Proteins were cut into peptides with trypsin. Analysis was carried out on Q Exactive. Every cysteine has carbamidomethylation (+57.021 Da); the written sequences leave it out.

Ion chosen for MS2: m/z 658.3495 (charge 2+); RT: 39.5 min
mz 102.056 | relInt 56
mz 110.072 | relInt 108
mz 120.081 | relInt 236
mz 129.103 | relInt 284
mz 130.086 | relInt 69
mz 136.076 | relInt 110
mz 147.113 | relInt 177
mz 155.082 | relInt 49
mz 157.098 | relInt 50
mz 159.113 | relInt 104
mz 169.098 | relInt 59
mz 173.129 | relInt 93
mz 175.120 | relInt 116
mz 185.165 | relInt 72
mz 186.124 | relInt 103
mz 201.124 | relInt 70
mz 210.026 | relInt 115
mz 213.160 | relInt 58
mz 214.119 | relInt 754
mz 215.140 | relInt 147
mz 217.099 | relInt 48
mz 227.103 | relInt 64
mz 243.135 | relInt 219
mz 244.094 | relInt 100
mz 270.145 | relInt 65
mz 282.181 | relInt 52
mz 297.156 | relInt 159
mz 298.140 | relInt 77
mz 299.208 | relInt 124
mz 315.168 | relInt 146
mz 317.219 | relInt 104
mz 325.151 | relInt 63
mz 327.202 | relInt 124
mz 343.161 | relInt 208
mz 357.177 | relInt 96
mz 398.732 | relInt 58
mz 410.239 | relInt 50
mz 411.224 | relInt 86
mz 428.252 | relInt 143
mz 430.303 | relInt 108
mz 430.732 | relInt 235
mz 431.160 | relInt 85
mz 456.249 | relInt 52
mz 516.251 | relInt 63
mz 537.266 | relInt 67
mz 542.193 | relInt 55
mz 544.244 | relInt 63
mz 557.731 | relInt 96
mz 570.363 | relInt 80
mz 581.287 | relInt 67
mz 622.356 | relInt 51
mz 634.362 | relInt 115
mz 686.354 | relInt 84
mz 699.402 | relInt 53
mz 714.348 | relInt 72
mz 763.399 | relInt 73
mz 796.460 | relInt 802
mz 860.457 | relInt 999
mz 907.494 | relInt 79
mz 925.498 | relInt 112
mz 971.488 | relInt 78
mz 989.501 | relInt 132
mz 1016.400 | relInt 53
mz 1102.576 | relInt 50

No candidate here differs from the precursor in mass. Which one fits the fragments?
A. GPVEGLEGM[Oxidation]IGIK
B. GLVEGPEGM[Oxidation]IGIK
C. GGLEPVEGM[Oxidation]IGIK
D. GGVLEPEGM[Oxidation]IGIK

D, which is GGVLEPEGM[Oxidation]IGIK. b and y ions with a match: 6 for A, 8 for B, 6 for C and 12 for D.

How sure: 99%
Ions assigned: {"imm(E)": 102.056, "y1-H2O": 129.103, "y1-NH3": 130.086, "y1": 147.113, "a3": 186.124, "b3": 214.119, "y3-H2O": 299.208, "y3": 317.219, "b4": 327.202, "y8-CH4SO++": 398.732, "a5": 428.252, "y4": 430.303, "y8++": 430.732, "int. PEGM[Oxidation]": 431.160, "b5": 456.249, "int. PEGM[Oxidation]I": 544.244, "y6-CH4SO": 570.363, "y6": 634.362, "y7-CH4SO": 699.402, "y7": 763.399, "y8-CH4SO": 796.460, "y8": 860.457, "y9-CH4SO": 925.498, "y9-H2O": 971.488, "y9": 989.501, "y10": 1102.576}